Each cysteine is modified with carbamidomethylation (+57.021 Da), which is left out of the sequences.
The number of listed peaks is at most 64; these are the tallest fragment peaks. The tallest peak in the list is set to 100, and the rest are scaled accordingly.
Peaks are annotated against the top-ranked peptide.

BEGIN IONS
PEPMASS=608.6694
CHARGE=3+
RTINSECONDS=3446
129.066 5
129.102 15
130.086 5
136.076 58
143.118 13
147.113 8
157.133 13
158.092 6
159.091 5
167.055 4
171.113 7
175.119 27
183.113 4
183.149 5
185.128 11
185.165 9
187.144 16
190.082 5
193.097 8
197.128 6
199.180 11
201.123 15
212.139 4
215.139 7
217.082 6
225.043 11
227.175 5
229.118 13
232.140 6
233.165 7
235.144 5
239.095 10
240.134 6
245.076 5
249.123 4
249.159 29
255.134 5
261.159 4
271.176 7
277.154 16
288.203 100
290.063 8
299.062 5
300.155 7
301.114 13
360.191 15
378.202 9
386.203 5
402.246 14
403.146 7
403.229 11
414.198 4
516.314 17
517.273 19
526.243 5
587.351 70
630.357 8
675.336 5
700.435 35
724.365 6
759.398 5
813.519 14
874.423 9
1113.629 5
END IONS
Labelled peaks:
175.12	y1+
288.20	y2+
403.23	y3+
516.31	y4+
587.35	y5+
700.44	y6+
813.52	y7+
1113.63	y10+
277.15	b2+
378.20	b3+
158.09	y1-NH3+
271.18	y2-NH3+
386.20	y3-NH3+
360.19	b3-H2O+
249.16	a2+
143.12	internal IG-CO
157.13	internal IA-CO
171.11	internal IG
185.13	internal IA
187.14	internal TI-CO
197.13	internal TI-H2O
199.18	internal LI-CO
201.12	internal LD-CO
215.14	internal TI
227.18	internal LI
229.12	internal LD
300.16	internal ALD
301.11	internal N[Deamidated]GQ
414.20	internal N[Deamidated]GQL
136.08	imm(Y)
Peptide: LYTIGYN[Deamidated]GQLIALDLR [fairly confident, 90%]; LYTIGYNGQ[Deamidated]LIALDLR [doubtful, 5%]
Too few site-determining ions to place the modification firmly.
Modified residues: deamidation on N7
Intensity explained: 70%
Backbone bonds with an ion: 10 of 15
Protein: Outer membrane protein assembly factor BamB (yfgL, B6EGZ0)
Location: 250-265
Species: Aliivibrio salmonicida
Precursor neutral mass: 1822.986 Da

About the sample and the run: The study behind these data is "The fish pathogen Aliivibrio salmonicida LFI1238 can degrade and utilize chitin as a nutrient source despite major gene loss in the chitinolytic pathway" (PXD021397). The material is from Aliivibrio salmonicida LFI1238. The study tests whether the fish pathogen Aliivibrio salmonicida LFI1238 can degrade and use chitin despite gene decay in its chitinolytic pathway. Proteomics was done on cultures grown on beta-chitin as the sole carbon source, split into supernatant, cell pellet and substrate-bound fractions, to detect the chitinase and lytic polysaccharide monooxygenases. The protein sample was treated with trypsin for digestion. The mass spectrometer used was Q Exactive, with HCD as the fragmentation method.